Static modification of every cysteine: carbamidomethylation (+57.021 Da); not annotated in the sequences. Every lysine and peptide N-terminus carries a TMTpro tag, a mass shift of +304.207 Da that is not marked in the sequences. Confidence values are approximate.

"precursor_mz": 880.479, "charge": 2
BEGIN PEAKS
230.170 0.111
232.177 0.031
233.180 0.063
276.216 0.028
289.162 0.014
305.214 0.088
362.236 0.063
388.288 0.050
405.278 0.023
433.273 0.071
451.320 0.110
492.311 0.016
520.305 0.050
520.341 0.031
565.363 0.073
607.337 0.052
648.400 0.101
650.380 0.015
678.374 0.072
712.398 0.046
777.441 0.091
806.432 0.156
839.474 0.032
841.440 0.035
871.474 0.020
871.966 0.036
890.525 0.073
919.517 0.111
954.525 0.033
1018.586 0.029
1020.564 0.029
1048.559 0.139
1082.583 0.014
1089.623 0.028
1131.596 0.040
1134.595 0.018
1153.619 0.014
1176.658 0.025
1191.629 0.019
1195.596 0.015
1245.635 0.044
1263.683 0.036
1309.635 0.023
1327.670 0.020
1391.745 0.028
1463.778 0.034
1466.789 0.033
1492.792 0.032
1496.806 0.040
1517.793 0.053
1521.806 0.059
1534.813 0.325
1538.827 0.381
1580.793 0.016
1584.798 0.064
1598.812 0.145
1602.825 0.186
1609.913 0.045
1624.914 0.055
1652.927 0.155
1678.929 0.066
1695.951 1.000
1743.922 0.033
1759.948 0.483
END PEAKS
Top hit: GASSAQLEM[Oxidation]NK
Conf.: very high
Modified residues: oxidation on M9; Monoisotopic mass: 1758.9431 Da; Bond coverage: 10 of 10; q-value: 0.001; Protein match: Myosin heavy chain, cardiac muscle isoform isoform X3 (LOC103050634, A0A9F2QWV4); Species: Python bivittatus; Cleavage: one end was not made by the enzyme
Fragment matches: parent at 1759.948, b6 at 806.432, b8 at 1048.559, b7 at 919.517, y1 at 451.320, y3-CH4SO at 648.400, y4-CH4SO at 777.441, cleaved tag at 305.214, y5-CH4SO at 890.525, y2 at 565.363, b5 at 678.374, b2 at 433.273, b1 at 362.236, b4 at 607.337, b3 at 520.305, y3 at 712.398, b10-CH4SO at 1245.635, b9-CH4SO at 1131.596, y9-CH4SO at 1263.683, parent-NH3^2 at 871.966, y4 at 841.440, y5 at 954.525, y6-CH4SO at 1018.586, a8 at 1020.564, y7-CH4SO at 1089.623, y8-CH4SO at 1176.658, b10 at 1309.635, a2 at 405.278, parent-H2O^2 at 871.474, a3 at 492.311, b9 at 1195.596, a5 at 650.380, y6 at 1082.583, y7 at 1153.619

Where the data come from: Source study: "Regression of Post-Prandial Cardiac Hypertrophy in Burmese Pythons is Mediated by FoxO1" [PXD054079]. The sample derives from Python bivittatus. Conditions of this sample: material: heart ventricle tissue; mixed: pooled feeding timepoints (TMT multiplex). The peptides come from proteins digested with trypsin. Instrument used: Q Exactive HF-X. Fragment peaks have been charge-reduced to 1+ wherever their charge could be determined.